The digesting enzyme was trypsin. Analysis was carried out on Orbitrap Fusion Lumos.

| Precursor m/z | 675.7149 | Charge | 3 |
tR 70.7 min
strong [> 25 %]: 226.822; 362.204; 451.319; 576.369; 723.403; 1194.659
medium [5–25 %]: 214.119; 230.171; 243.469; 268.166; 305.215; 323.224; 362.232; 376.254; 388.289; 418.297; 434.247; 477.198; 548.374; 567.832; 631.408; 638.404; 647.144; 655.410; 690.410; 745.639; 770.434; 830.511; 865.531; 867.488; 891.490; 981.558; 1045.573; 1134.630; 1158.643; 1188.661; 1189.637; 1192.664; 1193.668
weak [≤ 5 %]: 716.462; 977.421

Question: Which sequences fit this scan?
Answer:
1. [+304.2071]-TGLM[+15.9949]PAPGLPN[+0.9840]GFK[+304.2071], confident

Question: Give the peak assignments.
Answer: 268.166 = PGL internal, 305.215 = whole tag, 434.247 = y5(2+), 451.319 = y1, 548.374 = a3, 567.832 = y8(2+), 576.369 = b3, 655.410 = y3, 723.403 = b4, 770.434 = y4, 867.488 = y5, 891.490 = b6, 1045.573 = b8, 1158.643 = b9, 1188.661 = y9-NH3

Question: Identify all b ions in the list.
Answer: b3, b4, b6, b8 and b9.

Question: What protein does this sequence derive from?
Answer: Tol-Pal system protein TolB (tolB, Q6MRB2), residues 94 to 107.

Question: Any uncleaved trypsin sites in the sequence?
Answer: No missed sites.